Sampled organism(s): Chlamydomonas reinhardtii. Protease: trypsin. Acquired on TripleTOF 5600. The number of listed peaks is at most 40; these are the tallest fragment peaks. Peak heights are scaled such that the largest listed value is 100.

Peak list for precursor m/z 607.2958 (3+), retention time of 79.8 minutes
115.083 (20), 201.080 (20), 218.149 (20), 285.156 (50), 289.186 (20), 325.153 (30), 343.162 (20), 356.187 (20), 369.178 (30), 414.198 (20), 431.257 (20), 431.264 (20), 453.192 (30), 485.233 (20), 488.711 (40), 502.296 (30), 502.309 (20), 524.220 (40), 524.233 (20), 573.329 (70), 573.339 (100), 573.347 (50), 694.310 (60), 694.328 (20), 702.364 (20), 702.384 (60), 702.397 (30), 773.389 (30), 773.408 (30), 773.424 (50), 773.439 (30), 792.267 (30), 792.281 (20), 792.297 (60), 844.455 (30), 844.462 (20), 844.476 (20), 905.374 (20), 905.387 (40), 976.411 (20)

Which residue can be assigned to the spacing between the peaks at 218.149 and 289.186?
Gap: 71.037 | Match: alanine (A) | Residue mass: 71.037

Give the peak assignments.
- 218.149: y(2)
- 289.186: y(3)
- 431.264: y(5)
- 502.296: y(6)
- 573.339: y(7)
- 702.384: y(8)
- 773.408: y(9)
- 844.455: y(10)
- 792.297: b(7)
- 905.374: b(8)
- 976.411: b(9)
- 694.310: b(7)-H3PO4
- 285.156: AAAA internal
- 343.162: AAAE internal

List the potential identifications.
NPNS[+79.9663]IDAIAAAEAAAAAAK
Estimated probability: 99%

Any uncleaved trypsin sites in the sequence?
No missed sites.

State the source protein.
Uncharacterized protein (CHLRE_17g721450v5, A0A2K3CQA5), residues 543 to 561.

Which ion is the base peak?
m/z 573.339 is due to y(7), that is, the last 7 residues (AAAAAAK), charge 1+.